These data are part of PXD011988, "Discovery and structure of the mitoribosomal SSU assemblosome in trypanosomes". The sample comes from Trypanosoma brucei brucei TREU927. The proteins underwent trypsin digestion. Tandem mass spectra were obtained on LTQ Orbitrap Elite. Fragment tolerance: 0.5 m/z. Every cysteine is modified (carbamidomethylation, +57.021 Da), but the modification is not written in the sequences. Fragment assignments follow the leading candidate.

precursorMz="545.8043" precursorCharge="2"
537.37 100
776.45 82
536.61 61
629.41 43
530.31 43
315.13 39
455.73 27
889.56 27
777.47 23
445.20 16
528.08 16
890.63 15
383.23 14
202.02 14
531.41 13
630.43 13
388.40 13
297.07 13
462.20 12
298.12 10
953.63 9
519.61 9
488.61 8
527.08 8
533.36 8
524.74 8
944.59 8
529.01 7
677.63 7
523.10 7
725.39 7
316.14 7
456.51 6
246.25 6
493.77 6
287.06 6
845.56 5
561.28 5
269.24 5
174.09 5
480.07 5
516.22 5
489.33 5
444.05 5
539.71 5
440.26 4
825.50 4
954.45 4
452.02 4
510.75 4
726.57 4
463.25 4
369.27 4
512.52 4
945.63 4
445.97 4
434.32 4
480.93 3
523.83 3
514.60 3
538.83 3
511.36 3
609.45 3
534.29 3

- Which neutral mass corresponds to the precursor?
  1089.594 Da = 2 × (m/z − 1.00728).

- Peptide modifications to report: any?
  Modifications to report: none.

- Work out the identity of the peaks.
  776.45 -> y6, 536.61 -> prec-H2O^2, 629.41 -> y5, 530.31 -> y4, 315.13 -> b3, 889.56 -> y7, 777.47 -> y6 13C, 445.20 -> b4-NH3 or y7^2, 890.63 -> y7 13C, 383.23 -> y3, 202.02 -> b2, 531.41 -> y4 13C, 630.43 -> y5 13C, 297.07 -> b3-H2O, 462.20 -> b4, 944.59 -> b8, 246.25 -> y2, 845.56 -> b7, 561.28 -> b5, 174.09 -> a2, 463.25 -> b4 13C, 945.63 -> b8 13C

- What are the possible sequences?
  1. NSLFVFHVK (0.99)

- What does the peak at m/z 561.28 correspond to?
  m/z 561.28, ion b5, the first 5 residues (NSLFV), charge 1+.

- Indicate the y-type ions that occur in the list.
  y2, y3, y4, y5, y6 and y7.

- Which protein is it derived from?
  RNA editing 3' exouridylylase MP99 (Tb10.70.3850, Q38BP2), residues 571 to 579.